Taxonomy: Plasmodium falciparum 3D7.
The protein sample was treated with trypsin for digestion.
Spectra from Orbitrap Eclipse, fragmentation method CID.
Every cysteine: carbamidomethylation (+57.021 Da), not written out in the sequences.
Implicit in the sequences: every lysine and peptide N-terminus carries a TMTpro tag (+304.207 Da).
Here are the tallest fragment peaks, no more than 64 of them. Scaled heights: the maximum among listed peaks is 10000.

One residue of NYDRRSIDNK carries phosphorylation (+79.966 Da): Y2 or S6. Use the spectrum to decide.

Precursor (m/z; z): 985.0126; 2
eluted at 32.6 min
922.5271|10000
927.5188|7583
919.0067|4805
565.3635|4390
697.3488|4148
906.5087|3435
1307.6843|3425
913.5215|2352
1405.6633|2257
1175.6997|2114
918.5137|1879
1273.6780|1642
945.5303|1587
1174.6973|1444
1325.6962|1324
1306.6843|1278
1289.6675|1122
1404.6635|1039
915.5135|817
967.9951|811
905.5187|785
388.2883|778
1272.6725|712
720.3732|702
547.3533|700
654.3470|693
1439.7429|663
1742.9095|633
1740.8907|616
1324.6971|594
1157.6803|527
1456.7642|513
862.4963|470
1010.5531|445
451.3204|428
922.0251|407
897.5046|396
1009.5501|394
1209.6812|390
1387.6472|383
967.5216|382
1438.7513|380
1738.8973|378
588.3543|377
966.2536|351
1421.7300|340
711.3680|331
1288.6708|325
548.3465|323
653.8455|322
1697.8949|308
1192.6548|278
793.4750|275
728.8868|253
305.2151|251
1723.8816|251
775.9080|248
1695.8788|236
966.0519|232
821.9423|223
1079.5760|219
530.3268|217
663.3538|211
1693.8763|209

The site is S6, and the peptide is written NYDRRS[Phospho]IDNK. Looking at b3 at 697.3488, b5 at 1009.5501 and y7 at 1272.6725, the match is with S6, not with Y2.

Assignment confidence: 99%
Peak annotations: 451.3204 [y1]; 565.3635 [y2]; 793.4750 [y4]; 1272.6725 [y7]; 697.3488 [b3]; 1009.5501 [b5]; 1404.6635 [b8]; 547.3533 [y2-H2O]; 862.4963 [y5-H3PO4]; 1174.6973 [y7-H3PO4]; 1306.6843 [b8-H3PO4]; 653.8455 [b8-H3PO4^2]; 305.2151 [tag ion]; 1010.5531 [b5 M+1]